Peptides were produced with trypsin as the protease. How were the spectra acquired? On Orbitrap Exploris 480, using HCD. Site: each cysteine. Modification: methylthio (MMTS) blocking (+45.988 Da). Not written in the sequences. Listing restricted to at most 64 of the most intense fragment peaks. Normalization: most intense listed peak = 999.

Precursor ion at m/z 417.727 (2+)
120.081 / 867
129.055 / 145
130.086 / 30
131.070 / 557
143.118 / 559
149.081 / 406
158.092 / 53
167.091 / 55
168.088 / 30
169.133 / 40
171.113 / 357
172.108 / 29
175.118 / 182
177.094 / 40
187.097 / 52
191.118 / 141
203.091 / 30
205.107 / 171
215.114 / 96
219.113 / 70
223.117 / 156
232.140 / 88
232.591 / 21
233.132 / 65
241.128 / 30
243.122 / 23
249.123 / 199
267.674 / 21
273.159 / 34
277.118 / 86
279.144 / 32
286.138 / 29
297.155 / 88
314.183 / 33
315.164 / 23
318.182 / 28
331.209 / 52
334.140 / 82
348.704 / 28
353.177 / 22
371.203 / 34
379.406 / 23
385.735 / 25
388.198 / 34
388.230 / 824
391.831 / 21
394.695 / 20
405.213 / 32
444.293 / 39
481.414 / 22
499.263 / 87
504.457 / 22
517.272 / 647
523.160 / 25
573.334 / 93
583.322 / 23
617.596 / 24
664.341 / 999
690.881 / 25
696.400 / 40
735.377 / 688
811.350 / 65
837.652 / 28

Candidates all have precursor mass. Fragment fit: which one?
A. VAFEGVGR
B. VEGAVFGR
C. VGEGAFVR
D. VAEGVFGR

Answer: A
b and y ion matches: 9 for A, 4 for B, 3 for C and 5 for D.

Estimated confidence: high, 99%
Ion assignments: 175.118 [y1]; 232.140 [y2]; 331.209 [y3]; 388.230 [y4]; 517.272 [y5]; 664.341 [y6]; 735.377 [y7]; 171.113 [b2]; 318.182 [b3]; 158.092 [y1-NH3]; 215.114 [y2-NH3]; 314.183 [y3-NH3]; 371.203 [y4-NH3]; 499.263 [y5-H2O]; 143.118 [a2]; 191.118 [internal AF-CO]; 219.113 [internal AF]; 249.123 [internal FE-CO]; 277.118 [internal FE]; 286.138 [internal EGV]; 334.140 [internal FEG]; 120.081 [F immonium]